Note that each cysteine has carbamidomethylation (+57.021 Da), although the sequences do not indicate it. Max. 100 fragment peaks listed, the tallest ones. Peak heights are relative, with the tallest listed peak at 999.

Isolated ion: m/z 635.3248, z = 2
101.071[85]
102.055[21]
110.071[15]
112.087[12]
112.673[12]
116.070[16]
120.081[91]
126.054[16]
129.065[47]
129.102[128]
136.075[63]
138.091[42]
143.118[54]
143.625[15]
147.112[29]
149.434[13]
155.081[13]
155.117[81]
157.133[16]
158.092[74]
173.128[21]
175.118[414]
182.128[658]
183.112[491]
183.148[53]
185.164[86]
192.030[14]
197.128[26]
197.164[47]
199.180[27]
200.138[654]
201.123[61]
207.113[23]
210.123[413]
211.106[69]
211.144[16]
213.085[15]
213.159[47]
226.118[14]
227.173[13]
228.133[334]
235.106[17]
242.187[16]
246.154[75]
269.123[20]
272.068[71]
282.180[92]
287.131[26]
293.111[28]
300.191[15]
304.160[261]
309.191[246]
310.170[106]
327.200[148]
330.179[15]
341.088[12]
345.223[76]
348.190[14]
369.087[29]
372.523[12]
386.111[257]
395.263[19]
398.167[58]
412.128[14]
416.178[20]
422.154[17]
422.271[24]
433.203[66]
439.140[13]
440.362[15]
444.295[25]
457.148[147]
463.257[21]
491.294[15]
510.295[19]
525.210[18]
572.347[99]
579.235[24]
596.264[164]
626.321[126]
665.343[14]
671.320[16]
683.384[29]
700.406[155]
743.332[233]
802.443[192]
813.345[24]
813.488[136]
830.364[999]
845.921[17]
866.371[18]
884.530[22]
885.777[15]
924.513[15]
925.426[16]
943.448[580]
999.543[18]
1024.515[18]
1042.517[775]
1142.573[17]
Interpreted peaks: y1 +R (175.118) | y2 +E (304.160) | y3 +E (433.203) | y4 +Y (596.264) | y5 +F (743.332) | y6 +S (830.364) | y7 +I (943.448) | y8 +V (1042.517) | b2 +QV (228.133) | b3 +V (327.200) | y1-NH3 (158.092) | y2-NH3 (287.131) | y3-NH3 (416.178) | y4-NH3 (579.235) | y6-NH3 (813.345) | b2-H2O (210.123) | b2-NH3 (211.106) | b3-H2O (309.191) | b4-H2O (422.271) | b5-NH3 (510.295) | a1 (101.071) | a2 (200.138) | parent-H2O 2+ (626.321) | int. IS-CO (173.128) | int. IS-H2O (183.112) | int. VI-CO (185.164) | int. IS (201.123) | int. SF-CO (207.113) | int. VI (213.159) | int. SF (235.106) | int. VIS-H2O (282.180) | int. YE (293.111) | int. VIS (300.191) | int. ISF-H2O (330.179) | int. ISF (348.190) | int. SFY (398.167) | int. YEE (422.154) | Imm-E (102.055) | Imm-R-NH3 (112.087) | Imm-F (120.081) | Imm-Y (136.075)
Sequences that fit: {"QVVISFYEER": "99%"}
Precursor mass error: -4.0 ppm
Matched intensity: 69%
Taxon: Homo sapiens
Precursor neutral mass: 1268.635 Da
Order not shown by the fragments: Q1-V2

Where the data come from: Sample: Homo sapiens. Fragmentation was done with HCD.